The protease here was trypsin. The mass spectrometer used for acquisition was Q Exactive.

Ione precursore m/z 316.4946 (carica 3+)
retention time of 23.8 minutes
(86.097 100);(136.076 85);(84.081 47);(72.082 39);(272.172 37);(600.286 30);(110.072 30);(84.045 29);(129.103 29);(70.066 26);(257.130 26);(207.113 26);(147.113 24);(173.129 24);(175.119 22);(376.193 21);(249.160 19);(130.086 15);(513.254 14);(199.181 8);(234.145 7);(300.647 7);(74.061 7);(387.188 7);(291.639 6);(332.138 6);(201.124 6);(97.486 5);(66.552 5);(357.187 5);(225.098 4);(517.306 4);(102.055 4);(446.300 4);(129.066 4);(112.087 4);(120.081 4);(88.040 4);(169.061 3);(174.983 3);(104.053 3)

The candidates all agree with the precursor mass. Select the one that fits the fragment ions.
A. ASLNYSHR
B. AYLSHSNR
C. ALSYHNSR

Final answer: B, AYLSHSNR.

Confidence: almost certain
Peak annotations:
  175.119 y1
  376.193 y3
  513.254 y4
  257.130 y4++
  600.286 y5
  300.647 y5++
  357.187 y6++
  387.188 b7++
  291.639 y5-H2O++
  207.113 a2
  173.129 LS-CO internal
  201.124 LS internal
  225.098 SH internal
  86.097 Imm-L/I
  110.072 Imm-H
  112.087 Imm-R-NH3
  136.076 Imm-Y